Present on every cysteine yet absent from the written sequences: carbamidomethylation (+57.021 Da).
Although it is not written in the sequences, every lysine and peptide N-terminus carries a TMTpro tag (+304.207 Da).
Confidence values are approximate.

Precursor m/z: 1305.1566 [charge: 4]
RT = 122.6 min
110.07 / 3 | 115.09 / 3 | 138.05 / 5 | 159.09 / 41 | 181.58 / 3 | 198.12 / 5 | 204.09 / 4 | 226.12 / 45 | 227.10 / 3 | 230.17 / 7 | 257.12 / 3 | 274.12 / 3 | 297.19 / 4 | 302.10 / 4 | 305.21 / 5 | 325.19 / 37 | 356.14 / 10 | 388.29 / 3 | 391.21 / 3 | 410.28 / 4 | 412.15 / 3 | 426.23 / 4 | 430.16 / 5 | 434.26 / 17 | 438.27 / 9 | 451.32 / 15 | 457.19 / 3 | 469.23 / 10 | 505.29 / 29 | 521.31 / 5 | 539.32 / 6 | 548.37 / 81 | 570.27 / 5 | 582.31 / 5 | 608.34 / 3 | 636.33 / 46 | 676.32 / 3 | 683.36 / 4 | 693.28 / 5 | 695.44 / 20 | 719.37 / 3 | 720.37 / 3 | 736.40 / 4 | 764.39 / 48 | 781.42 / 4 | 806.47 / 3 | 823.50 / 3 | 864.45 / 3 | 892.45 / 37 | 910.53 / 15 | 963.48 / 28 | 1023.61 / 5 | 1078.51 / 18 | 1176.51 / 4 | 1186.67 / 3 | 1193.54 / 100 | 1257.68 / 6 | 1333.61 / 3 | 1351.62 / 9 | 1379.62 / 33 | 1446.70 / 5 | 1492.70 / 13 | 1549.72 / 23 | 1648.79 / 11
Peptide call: EAMQQADDWLGVPQVITPEEIIHPDVDEHSVM(ox)TYLSQFPK
Confidence in the match: highly likely
Lower-ranked matches: none close
Mods: oxidation on M32
Theoretical neutral mass: 5216.5972 Da
Backbone bonds with an ion: 19 of 39
Measured neutral mass: 5216.597 Da
Annotated peaks: 451.32 (y1), 548.37 (y2), 695.44 (y3), 823.50 (y4), 910.53 (y5), 1023.61 (y6), 1186.67 (y7), 434.26 (b1), 505.29 (b2), 636.33 (b3), 764.39 (b4), 892.45 (b5), 963.48 (b6), 1078.51 (b7), 1193.54 (b8), 1379.62 (b9), 1492.70 (b10), 1549.72 (b11), 1648.79 (b12), 806.47 (y4-NH3), 1176.51 (b8-NH3), 608.34 (a3), 736.40 (a4), 864.45 (a5), 1351.62 (a9), 198.12 (internal-PQ-CO), 226.12 (internal-PQ), 227.10 (internal-PE), 257.12 (internal-QQ), 302.10 (internal-ADD), 325.19 (internal-VPQ), 356.14 (internal-PEE), 430.16 (internal-QADD), 438.27 (internal-PQVI), 457.19 (internal-TPEE), 469.23 (internal-PEEI), 539.32 (internal-PQVIT), 582.31 (internal-PEEII), 693.28 (internal-PDVDEH), 719.37 (internal-PEEIIH), 110.07 (imm(H)), 159.09 (imm(W)), 305.21 (whole tag)

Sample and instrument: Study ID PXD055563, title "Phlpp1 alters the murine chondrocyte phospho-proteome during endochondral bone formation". Sample origin: Mus musculus. Digestion enzyme: trypsin. These spectra were measured on Orbitrap Fusion Lumos.